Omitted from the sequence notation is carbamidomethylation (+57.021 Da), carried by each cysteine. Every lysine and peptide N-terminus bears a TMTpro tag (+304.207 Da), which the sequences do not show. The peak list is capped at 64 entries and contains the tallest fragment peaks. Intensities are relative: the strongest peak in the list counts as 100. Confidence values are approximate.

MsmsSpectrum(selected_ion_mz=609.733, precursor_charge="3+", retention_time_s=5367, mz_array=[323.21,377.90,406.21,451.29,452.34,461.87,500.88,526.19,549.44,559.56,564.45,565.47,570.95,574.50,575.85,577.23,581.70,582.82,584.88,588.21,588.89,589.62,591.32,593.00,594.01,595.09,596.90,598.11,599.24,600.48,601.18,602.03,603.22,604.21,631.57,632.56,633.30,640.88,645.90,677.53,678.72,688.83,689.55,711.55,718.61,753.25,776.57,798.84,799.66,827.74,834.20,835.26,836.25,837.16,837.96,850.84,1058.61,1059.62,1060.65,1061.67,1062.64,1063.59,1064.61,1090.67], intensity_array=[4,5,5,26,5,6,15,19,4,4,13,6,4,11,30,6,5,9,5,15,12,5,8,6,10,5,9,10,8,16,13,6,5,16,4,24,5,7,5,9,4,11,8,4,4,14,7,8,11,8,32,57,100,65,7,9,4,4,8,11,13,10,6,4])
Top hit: KGQEVLIK (prob. 80%) / KRQELLK (prob. 20%)
Identified fragments, taking the likeliest candidate: 451.29 is y1; 452.34 is y1 isotope; 461.87 is b3 2+; 526.19 is b4 2+; 564.45 is y2; 565.47 is y2 isotope; 575.85 is b5 2+; 632.56 is b6 2+; 677.53 is y3; 678.72 is y3 isotope; 688.83 is b7 2+; 1090.67 is y7

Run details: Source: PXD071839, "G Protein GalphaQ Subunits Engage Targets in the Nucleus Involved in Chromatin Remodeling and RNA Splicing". Biological source: Homo sapiens. Cleaved with trypsin. Instrument used: Orbitrap Fusion. Fragmentation used: CID. The fragment scans are low resolution (about ±0.5 m/z).